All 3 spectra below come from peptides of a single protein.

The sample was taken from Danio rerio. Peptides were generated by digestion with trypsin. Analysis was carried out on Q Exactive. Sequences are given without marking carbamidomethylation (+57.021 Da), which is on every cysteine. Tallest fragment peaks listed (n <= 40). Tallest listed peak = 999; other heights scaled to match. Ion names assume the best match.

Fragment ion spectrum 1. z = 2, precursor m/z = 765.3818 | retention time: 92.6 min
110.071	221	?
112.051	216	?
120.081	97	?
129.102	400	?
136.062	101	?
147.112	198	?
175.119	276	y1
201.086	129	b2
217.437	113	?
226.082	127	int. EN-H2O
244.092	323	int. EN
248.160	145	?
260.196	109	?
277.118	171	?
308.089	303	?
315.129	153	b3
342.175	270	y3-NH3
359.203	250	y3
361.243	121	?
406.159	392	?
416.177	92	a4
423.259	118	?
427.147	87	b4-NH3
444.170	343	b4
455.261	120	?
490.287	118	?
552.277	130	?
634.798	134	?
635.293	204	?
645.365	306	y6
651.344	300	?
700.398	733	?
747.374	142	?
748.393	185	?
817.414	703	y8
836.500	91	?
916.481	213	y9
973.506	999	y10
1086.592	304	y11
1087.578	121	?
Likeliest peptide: AENEIGVGDASKPSR
Conf.: 99%

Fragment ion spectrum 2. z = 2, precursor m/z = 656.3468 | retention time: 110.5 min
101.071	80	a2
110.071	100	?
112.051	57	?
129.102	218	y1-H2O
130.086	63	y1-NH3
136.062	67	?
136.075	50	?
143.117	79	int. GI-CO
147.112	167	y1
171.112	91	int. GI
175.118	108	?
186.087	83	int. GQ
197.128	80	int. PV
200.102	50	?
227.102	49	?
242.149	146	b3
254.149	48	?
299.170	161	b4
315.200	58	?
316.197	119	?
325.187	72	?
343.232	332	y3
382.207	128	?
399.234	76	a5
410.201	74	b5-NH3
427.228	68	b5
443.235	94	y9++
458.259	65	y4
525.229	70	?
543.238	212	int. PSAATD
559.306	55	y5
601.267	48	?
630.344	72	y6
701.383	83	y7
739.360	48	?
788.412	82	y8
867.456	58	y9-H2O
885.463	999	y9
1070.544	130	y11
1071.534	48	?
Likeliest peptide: AGIGQPSAATDPVK
Conf.: 99%

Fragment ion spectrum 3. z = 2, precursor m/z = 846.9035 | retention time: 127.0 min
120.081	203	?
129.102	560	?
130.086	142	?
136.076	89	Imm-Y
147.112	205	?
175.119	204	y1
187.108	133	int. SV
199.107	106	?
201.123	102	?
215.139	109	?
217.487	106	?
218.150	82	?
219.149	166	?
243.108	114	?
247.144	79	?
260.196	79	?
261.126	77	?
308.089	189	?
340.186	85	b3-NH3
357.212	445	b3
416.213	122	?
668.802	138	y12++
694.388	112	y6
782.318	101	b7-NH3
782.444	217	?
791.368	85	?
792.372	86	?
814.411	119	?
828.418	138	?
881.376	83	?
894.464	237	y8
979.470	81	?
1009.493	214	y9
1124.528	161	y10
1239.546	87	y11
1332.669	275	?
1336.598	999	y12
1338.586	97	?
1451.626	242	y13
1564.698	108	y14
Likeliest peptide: KLDPDDDAEYSVVAR
Conf.: 90%

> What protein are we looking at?
Titin isoform X1 (ttn.1, A0AC58GHJ4).